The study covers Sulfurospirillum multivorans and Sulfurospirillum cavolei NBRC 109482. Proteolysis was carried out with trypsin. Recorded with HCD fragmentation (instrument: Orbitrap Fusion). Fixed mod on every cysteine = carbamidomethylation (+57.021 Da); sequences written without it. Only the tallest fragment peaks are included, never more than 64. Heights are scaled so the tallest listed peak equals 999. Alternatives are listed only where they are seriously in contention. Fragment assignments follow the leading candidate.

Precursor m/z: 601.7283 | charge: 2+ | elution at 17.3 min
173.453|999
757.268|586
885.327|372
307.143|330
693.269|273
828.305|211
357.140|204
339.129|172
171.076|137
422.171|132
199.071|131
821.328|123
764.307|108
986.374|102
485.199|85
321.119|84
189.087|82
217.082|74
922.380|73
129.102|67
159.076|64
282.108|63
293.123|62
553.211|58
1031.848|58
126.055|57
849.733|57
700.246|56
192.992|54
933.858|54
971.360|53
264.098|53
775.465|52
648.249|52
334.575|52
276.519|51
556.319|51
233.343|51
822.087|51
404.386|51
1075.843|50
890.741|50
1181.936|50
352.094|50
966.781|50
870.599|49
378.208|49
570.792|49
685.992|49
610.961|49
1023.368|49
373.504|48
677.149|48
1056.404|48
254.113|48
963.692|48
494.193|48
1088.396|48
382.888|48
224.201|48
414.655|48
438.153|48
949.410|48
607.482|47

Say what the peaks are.
307.143 -> y2; 422.171 -> y3; 553.211 -> y4; 700.246 -> y5; 757.268 -> y6; 828.305 -> y7; 414.655 -> y7++; 885.327 -> y8; 986.374 -> y9; 217.082 -> b2; 129.102 -> y1-H2O; 693.269 -> y6-CH4SO; 764.307 -> y7-CH4SO; 821.328 -> y8-CH4SO; 922.380 -> y9-CH4SO; 199.071 -> b2-H2O; 357.140 -> b4-H2O; 485.199 -> b6-H2O; 189.087 -> a2

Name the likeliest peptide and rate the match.
1. ESTGAGM[Oxidation]MDCK	0.85
2. ESTGAGMM[Oxidation]DCK	0.10

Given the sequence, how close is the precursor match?
+0.6 ppm, based on a calculated m/z of 601.7279.

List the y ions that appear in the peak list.
y2, y3, y4, y5, y6, y7, y8 and y9.